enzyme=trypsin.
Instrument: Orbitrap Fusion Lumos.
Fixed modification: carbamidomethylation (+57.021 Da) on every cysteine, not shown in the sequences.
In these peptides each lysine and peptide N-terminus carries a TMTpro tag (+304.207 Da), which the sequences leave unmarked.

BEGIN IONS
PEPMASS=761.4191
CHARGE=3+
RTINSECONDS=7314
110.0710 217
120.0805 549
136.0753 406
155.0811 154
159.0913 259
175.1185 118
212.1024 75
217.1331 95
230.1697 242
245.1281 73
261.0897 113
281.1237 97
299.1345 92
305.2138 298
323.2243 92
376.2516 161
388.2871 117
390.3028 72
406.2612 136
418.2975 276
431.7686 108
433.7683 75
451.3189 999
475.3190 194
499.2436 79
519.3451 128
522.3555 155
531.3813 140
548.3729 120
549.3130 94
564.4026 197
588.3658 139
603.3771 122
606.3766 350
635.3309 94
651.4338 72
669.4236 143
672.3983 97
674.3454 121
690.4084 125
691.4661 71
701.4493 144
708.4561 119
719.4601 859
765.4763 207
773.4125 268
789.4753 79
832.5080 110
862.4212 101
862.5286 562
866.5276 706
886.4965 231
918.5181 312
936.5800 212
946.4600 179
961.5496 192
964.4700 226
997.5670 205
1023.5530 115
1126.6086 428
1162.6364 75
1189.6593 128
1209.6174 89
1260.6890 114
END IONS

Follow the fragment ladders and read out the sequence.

The precursor appears at m/z 761.4191 with charge 3+; its neutral mass is 2281.235 Da.

y ladder as read from the C-terminus, with water plus a proton (19.018) as the base:
y1 451.3189: +432.3011 = K(+304.21)
y2 564.4026: +113.0837 = L/I
y3 651.4338: +87.0312 = S
y4 708.4561: +57.0223 = G
y5 765.4763: +57.0202 = G
y6 862.5286: +97.0523 = P
Going from the last y ion to the whole peptide (MH+): 1419.71 = a gap, not read here

b ladder from the N-terminus, baseline proton = 1.007:
b1 406.2612: +405.2539 = T with the terminal +304.21
b2 519.3451: +113.0839 = L/I
b3 606.3766: +87.0315 = S
b4 719.4601: +113.0835 = L/I
b5 866.5276: +147.0675 = F
b6 997.5670: +131.0394 = M
b7 1126.6086: +129.0416 = E

Across the two ladders, b 1126.6086 to the complement of y 862.5286: 294.11 = a gap that could be F + M(+15.99), or M + Y

Sequence with mass gaps: TLSLFME<294.11>PGGSLK. Any L could be I.

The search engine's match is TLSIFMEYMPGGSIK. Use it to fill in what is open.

Gap 294.11 -> YM (294.104)
Calculated mass 2281.235 Da; observed 2281.235 Da.

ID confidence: very high
Interpreted peaks: y1 at 451.32; b4 at 719.46; b5 at 866.53; y6 at 862.53; F immonium at 120.08; b7 at 1126.61; Y immonium at 136.08; b3 at 606.38; whole tag at 305.21; y5 at 765.48; b6 at 997.57; y2 at 564.40; PG internal at 155.08; b4-H2O at 701.45; b3-H2O at 588.37; b1 at 406.26; b2 at 519.35; y4 at 708.46; ME internal at 261.09; y6^2 at 431.77; PGGS internal at 299.13; PGG internal at 212.10; y3 at 651.43; a4 at 691.47
Looks chimeric with: AAGVSVEPFWPGLFAK, charge 3, m/z 762.10; its peaks: y2 at 522.36; b4 at 603.38; y3 at 669.42; b5 at 690.41; b6 at 789.48; b7 at 918.52; y6 at 936.58; b9 at 1162.64